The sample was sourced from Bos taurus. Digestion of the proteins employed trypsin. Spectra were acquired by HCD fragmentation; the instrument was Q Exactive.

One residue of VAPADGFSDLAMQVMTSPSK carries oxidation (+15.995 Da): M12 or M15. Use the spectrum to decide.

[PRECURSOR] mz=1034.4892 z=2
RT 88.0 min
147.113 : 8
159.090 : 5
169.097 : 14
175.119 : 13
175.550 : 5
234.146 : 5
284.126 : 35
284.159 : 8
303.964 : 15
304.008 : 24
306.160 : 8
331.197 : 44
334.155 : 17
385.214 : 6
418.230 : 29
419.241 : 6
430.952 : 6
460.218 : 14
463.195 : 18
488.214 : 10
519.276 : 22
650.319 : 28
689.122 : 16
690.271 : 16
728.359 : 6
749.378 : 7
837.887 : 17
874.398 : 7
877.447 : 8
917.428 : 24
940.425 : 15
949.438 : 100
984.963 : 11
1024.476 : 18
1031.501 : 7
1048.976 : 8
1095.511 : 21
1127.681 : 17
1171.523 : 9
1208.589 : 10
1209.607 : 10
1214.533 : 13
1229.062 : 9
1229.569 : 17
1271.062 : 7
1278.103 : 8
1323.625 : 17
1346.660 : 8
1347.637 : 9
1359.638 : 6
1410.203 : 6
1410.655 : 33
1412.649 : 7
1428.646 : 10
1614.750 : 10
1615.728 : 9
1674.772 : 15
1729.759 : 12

The modification is assigned to M12: VAPADGFSDLAM(ox)QVMTSPSK. Looking at y6 at 650.319, y7 at 749.378 and y8 at 877.447, the match is with M12, not with M15.

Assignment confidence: 99%
Fragment ions:
147.113  y1
169.097  AP internal
234.146  y2
284.126  PAD internal
331.197  y3
418.230  y4
460.218  LAM(ox)Q internal
488.214  PADGF internal
519.276  y5
650.319  y6
749.378  y7
877.447  y8
940.425  y18-H2O 2+
949.438  y18 2+
984.963  y19 2+
1024.476  y9
1095.511  y10
1208.589  y11
1323.625  y12
1346.660  y13-CH4SO
1410.655  y13
1614.750  y15
1729.759  y16